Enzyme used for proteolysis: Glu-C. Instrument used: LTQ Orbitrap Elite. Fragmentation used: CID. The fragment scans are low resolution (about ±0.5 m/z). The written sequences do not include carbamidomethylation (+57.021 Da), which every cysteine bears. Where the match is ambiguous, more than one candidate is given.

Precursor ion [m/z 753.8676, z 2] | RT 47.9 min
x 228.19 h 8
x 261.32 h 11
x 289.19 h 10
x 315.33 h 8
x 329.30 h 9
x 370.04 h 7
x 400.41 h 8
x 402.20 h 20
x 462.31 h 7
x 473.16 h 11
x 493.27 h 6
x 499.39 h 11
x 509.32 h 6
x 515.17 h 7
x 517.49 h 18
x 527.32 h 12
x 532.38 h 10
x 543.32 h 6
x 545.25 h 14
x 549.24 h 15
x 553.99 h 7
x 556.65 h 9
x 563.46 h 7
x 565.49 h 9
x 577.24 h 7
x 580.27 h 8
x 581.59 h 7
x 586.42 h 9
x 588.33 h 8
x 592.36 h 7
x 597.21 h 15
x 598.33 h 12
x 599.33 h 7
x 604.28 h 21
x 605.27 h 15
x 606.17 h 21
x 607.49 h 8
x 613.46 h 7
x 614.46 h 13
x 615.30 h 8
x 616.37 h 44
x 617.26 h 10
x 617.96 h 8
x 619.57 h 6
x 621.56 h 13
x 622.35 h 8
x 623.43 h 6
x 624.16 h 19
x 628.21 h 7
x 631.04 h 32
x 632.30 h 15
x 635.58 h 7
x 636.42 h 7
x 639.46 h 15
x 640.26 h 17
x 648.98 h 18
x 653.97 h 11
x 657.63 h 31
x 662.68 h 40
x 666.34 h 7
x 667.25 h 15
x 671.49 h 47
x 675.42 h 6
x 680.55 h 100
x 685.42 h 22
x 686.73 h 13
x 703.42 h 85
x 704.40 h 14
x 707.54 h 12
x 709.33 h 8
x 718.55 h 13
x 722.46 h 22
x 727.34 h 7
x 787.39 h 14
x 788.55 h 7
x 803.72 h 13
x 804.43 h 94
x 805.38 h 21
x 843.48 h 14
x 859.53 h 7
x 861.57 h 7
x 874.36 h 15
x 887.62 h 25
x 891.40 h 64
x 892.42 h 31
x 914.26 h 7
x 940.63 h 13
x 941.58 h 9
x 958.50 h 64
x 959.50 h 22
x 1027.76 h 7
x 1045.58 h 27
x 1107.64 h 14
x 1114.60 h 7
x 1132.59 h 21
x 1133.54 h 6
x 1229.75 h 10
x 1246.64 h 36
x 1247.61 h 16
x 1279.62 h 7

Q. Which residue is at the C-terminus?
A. E, that is, glutamate.

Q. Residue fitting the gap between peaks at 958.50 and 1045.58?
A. Gap of 87.08 observed, consistent with residue mass 87.03 for serine (S).

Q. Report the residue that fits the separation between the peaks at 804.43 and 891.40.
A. The residue matching the gap of 86.97 is serine (S), residue mass 87.03.

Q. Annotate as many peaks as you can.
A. 261.32 y2, 462.31 y4, 549.24 y5, 804.43 y8, 891.40 y9, 1107.64 y11, 1279.62 y13, 228.19 b2, 400.41 b4, 616.37 b6, 703.42 b7, 887.62 b9, 958.50 b10, 1045.58 b11, 1132.59 b12, 1246.64 b13, 680.55 b14++, 787.39 y8-NH3, 685.42 b7-H2O, 1114.60 b12-H2O, 588.33 a6, 675.42 a7, 859.53 a9, 617.26 b6 13C, 788.55 y8-NH3 13C, 805.38 y8 13C, 892.42 y9 13C, 959.50 b10 13C, 1133.54 b12 13C, 1247.61 b13 13C

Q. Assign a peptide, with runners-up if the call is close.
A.
1. VKATSESPSASSNLE | confident

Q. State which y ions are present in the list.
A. y2, y4, y5, y8, y9, y11 and y13.

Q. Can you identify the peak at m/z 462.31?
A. Peak at m/z 462.31, assigned y4: the last 4 residues (SNLE), charge 1+.